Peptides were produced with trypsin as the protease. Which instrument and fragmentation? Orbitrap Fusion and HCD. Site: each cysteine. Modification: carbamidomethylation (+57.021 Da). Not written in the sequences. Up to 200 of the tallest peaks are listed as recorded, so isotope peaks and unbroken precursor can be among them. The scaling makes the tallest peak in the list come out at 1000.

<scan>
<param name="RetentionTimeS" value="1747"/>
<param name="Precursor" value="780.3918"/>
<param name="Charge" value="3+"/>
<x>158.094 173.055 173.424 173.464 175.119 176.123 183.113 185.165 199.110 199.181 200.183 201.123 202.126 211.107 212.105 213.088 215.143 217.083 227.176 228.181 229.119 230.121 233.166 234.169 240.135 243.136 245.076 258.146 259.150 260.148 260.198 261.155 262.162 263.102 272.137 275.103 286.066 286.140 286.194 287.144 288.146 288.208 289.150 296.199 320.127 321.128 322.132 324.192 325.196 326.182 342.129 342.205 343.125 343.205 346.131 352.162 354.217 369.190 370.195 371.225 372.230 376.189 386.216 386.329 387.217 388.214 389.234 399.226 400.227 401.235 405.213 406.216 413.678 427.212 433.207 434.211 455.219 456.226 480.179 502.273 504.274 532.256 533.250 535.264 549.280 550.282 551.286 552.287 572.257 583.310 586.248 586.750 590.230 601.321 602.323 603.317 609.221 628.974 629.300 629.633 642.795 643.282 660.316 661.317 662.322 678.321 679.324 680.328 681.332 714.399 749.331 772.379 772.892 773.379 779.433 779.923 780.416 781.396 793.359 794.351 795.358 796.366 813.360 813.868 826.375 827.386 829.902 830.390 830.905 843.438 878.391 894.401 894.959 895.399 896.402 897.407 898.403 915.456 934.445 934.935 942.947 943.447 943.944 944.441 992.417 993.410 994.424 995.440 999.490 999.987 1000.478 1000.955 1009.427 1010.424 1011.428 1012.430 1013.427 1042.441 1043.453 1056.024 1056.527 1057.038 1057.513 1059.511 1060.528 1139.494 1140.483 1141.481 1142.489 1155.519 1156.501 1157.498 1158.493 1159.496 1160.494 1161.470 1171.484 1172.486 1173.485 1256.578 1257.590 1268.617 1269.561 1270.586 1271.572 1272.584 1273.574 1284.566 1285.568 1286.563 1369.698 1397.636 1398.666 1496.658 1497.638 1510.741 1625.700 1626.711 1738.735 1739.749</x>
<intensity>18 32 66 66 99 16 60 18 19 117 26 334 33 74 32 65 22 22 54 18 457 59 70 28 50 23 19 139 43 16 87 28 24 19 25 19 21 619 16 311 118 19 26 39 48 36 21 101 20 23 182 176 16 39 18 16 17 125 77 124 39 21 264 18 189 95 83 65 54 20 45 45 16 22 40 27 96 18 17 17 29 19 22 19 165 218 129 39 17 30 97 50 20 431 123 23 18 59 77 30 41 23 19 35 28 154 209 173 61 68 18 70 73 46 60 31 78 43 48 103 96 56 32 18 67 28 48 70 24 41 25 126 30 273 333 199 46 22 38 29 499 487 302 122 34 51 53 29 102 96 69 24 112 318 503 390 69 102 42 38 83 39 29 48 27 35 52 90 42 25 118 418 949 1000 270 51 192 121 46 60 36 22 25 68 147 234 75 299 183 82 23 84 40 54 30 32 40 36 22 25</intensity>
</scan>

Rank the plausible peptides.
EVILPEDNRVDTDEIPDELK 0.99

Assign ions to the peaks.
y2 at 260.198, y3 at 389.234, y4 at 504.274, y5 at 601.321, y6 at 714.399, y7 at 843.438, y9 at 1059.511, y13^2 at 772.379, y14^2 at 829.902, y15^2 at 894.401, y16^2 at 942.947, y17^2 at 999.490, y18^2 at 1056.024, b2 at 229.119, b3 at 342.205, b10^2 at 583.310, y3-H2O at 371.225, y10-NH3 at 1157.498, y11-NH3 at 1256.578, y16-NH3^2 at 934.445, b2-H2O at 211.107, b3-H2O at 324.192, a2 at 201.123, int PED at 342.129, a2 13C at 202.126, b2 13C at 230.121, b3-H2O 13C at 325.196, y3-H2O 13C at 372.230, y5 13C at 602.323, y16^2 13C at 943.447, y16^2 13C2 at 943.944, y16^2 13C3 at 944.441, y17^2 13C at 999.987, y18^2 13C at 1056.527, y11-NH3 13C at 1257.590